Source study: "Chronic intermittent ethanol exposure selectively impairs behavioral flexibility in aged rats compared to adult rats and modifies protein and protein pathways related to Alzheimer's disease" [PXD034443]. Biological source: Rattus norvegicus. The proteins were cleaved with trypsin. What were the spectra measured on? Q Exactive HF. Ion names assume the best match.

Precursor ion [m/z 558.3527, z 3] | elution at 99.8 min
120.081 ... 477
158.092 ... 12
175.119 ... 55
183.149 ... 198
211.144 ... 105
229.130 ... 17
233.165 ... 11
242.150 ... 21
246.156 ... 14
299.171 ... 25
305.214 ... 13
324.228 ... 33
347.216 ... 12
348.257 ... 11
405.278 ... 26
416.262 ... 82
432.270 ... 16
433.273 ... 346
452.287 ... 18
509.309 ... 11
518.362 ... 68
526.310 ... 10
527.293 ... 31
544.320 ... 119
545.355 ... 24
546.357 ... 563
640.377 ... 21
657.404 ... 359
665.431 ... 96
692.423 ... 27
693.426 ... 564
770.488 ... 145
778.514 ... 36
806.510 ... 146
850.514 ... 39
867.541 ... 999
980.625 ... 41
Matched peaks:
175.119  y1 +R
246.156  y2 +A
416.262  y4 +GL
544.320  y5 +Q
657.404  y6 +L
770.488  y7 +I
867.541  y8 +P
980.625  y9 +I
433.273  b1 +[+304.2071]-Q
546.357  b2 +I
693.426  b3 +F
806.510  b4 +I
158.092  y1-NH3
229.130  y2-NH3
527.293  y5-NH3
640.377  y6-NH3
850.514  y8-NH3
405.278  a1
518.362  a2
665.431  a3
778.514  a4
183.149  int IP-CO
211.144  int IP
242.150  int LQ
299.171  int LQG
324.228  int IPI
452.287  int PILQ
509.309  int PILQG
120.081  Imm-F
305.214  cleaved tag
Putative peptide: [+304.2071]-QIFIPILQGLAR, 0.99
Modifications: a TMTpro tag on the N-terminus | Elemental formula: C73[13C]7H134N18[15N]2O18 | Calculated monoisotopic mass: 1672.0361 Da | Mass error: +0.1 ppm | Backbone bonds with an ion: 10 of 11 | Neutral mass: 1672.036 Da | Order not shown by the fragments: G9-L10